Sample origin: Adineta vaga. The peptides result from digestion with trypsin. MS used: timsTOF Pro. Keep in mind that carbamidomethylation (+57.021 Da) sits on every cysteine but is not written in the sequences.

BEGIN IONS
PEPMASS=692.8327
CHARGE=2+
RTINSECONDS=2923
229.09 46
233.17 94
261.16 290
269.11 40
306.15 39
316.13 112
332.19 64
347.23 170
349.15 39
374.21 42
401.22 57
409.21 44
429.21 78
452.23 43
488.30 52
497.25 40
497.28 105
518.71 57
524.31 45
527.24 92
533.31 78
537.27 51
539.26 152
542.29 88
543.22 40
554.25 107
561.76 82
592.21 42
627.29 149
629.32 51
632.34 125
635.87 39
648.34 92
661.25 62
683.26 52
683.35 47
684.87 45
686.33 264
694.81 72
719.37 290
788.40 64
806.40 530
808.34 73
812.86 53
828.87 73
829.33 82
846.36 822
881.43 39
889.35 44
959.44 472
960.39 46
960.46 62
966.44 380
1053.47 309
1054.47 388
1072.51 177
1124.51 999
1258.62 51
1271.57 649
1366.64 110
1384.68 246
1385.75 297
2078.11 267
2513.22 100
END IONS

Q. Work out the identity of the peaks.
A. a2+ 233.17, b2+ 261.16, b3+ 332.19, y3+ 347.23, b4-H2O+ 401.22, y9++ 527.24, y4+ 533.31, y10-NH3++ 554.25, y11-H2O++ 627.29, y5+ 648.34, y6+ 719.37, y7-H2O+ 788.40, y7+ 806.40, y8+ 966.44, y9+ 1053.47, y9+ 13C 1054.47, y10+ 1124.51, y11+ 1271.57

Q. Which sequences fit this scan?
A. {"IFASCSADWTVK": "firm, 99%"}

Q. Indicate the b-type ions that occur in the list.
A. b2 and b3.

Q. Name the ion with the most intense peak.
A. m/z 1124.51 is identified as y10+, representing the last 10 residues (ASCSADWTVK), charge 1+.

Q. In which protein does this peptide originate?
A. Uncharacterized protein (EDS130_LOCUS40085, A0A815Q977, Adineta ricciae), residues 1156 to 1167; the same sequence is also encoded elsewhere (other genes: 9).

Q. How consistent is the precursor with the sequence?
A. From the calculated m/z, 692.8319, an error of +1.1 ppm follows.